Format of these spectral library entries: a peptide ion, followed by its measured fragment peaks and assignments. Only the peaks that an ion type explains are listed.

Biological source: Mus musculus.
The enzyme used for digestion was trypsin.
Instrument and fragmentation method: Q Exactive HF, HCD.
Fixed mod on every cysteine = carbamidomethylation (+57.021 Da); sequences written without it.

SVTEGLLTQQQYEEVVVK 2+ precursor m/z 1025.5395
[129.102:267] <y1-H2O>
[130.086:198] <y1-NH3>
[136.075:131] <imm(Y)>
[147.112:362] <y1>
[159.112:502] <a2>
[187.107:390] <b2>
[201.123:218] <int(VT)>
[231.097:374] <int(TE)>
[246.181:354] <y2>
[257.124:115] <int(QQ)>
[270.144:295] <b3-H2O>
[288.118:670] <int(TEG)>
[288.155:206] <b3>
[300.153:154] <int(EGL)>
[345.249:422] <y3>
[399.188:156] <b4-H2O>
[401.201:215] <int(TEGL)>
[422.156:133] <int(YEE)>
[444.317:242] <y4>
[456.207:585] <b5-H2O>
[474.216:200] <b5>
[559.306:215] <a6>
[569.293:415] <b6-H2O>
[573.362:172] <y5>
[587.303:201] <b6>
[682.380:131] <b7-H2O>
[702.403:241] <y6>
[865.465:285] <y7>
[993.519:265] <y8>
[1104.556:203] <y9-NH3>
[1121.577:395] <y9>
[1232.610:186] <y10-NH3>
[1249.639:318] <y10>
[1350.686:1000] <y11>
[1463.769:532] <y12>
[1633.870:179] <y14>
Assignment confidence: 99%

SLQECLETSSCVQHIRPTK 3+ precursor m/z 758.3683
[129.102:96] <y1-H2O>
[133.043:157] <imm(C(cam))>
[147.113:61] <y1>
[173.128:1000] <a2>
[201.123:259] <b2>
[215.136:24] <int(LE-CO)>
[230.112:66] <int(QE-CO)>
[242.149:32] <int(LQ)>
[243.133:25] <int(LE)>
[246.126:177] <int(CL-CO)>
[258.107:152] <int(QE)>
[274.121:73] <int(CL)>
[290.080:102] <int(EC)>
[312.154:27] <b3-NH3>
[329.181:89] <b3>
[345.212:186] <y3>
[385.150:23] <int(ECL-H2O)>
[403.165:61] <int(ECL)>
[418.138:34] <int(QEC)>
[458.223:66] <b4>
[501.312:241] <y4>
[613.321:28] <y10(2+)>
[614.395:136] <y5>
[656.839:73] <y11(2+)>
[707.361:124] <y12(2+)>
[751.453:223] <y6>
[762.883:65] <y13-H2O(2+)>
[771.887:119] <y13(2+)>
[828.417:109] <y14(2+)>
[879.513:179] <y7>
[908.443:133] <y15(2+)>
[963.953:24] <y16-H2O(2+)>
[972.958:116] <y16(2+)>
[978.581:64] <y8>
[1028.488:66] <y17-NH3(2+)>
[1036.983:25] <y17(2+)>
[1138.610:85] <y9>
[1225.642:86] <y10>
[1413.729:110] <y12>
[1542.760:83] <y13>
Assignment confidence: 99%

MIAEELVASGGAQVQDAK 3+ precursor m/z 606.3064
[129.065:142] <int(GA)>
[129.102:644] <y1-H2O>
[130.086:325] <y1-NH3>
[141.065:153] <int(AS-H2O)>
[145.060:118] <int(SG)>
[147.112:460] <y1>
[157.133:138] <int(IA-CO)>
[159.076:123] <int(AS)>
[173.091:162] <int(AE-CO)>
[185.128:115] <int(IA)>
[186.087:116] <int(GGA)>
[200.102:142] <int(AQ)>
[200.139:320] <y2-H2O>
[201.086:456] <int(AE)>
[202.081:175] <int(SGG)>
[217.136:1000] <a2>
[218.150:386] <y2>
[228.133:165] <int(QV)>
[243.131:173] <int(EL)>
[244.092:149] <int(QD)>
[245.130:301] <b2>
[257.124:124] <int(GAQ)>
[259.092:134] <int(EE)>
[273.118:160] <int(ASGG)>
[316.168:129] <b3>
[330.129:466] <int(AEE)>
[333.176:269] <y3>
[443.214:502] <int(IAEE)>
[444.210:315] <y4-NH3>
[461.234:506] <y4>
[560.303:601] <y5>
[574.252:417] <b5>
[659.340:145] <a6>
[670.352:124] <y6-H2O>
[671.334:241] <y6-NH3>
[687.339:444] <b6>
[688.355:438] <y6>
[759.399:193] <y7>
[786.400:139] <b7>
[816.422:335] <y8>
[873.441:459] <y9>
[960.474:398] <y10>
[1013.492:123] <y11-H2O>
[1031.511:344] <y11>
Assignment confidence: 99%

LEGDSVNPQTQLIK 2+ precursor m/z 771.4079
[129.102:842] <y1-H2O>
[130.086:347] <y1-NH3>
[147.112:650] <y1>
[215.138:829] <a2>
[243.133:483] <b2>
[260.195:180] <y2>
[284.087:65] <int(EGD-H2O)>
[300.155:226] <b3>
[301.151:68] <int(SVN)>
[302.097:130] <int(EGD)>
[343.195:122] <int(TQL)>
[415.183:189] <b4>
[455.221:166] <int(PQTQ)>
[501.338:67] <y4>
[568.304:208] <int(PQTQL)>
[602.383:198] <y5>
[681.390:78] <int(PQTQLI)>
[827.496:1000] <y7>
[941.543:539] <y8>
[1040.601:124] <y9>
[1127.631:177] <y10>
[1299.685:272] <y12>
Assignment confidence: 99%

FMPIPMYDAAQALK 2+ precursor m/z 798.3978
[120.080:362] <imm(F)>
[129.102:100] <y1-H2O>
[147.112:117] <y1>
[251.120:469] <a2>
[279.115:395] <b2>
[342.181:76] <int(MPI)>
[376.172:153] <b3>
[392.163:76] <int(PMY)>
[459.291:65] <y4>
[507.187:112] <int(PMYD)>
[530.323:100] <y5>
[554.275:210] <y10(2+)>
[601.365:113] <y6>
[649.262:78] <int(PMYDAA)>
[716.395:96] <y7>
[879.455:288] <y8>
[1010.495:123] <y9>
[1107.545:1000] <y10>
[1317.681:121] <y12>
Assignment confidence: 99%

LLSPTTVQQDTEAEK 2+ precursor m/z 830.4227
[129.102:658] <y1-H2O>
[130.086:252] <y1-NH3>
[147.112:417] <y1>
[199.180:1000] <a2>
[227.174:670] <b2>
[258.144:199] <y2-H2O>
[276.155:159] <y2>
[282.146:245] <int(PTT-H2O)>
[300.155:180] <int(PTT)>
[314.205:174] <b3>
[347.191:222] <y3>
[577.283:243] <y5>
[673.822:544] <y12(2+)>
[692.302:269] <y6>
[708.331:178] <y13-H2O(2+)>
[717.343:158] <y13(2+)>
[803.340:206] <y7-NH3>
[820.367:411] <y7>
[930.411:166] <y8-H2O>
[931.400:453] <y8-NH3>
[948.426:642] <y8>
[1047.495:451] <y9>
[1148.537:530] <y10>
[1249.588:370] <y11>
[1346.637:612] <y12>
[1433.677:372] <y13>
Assignment confidence: 99%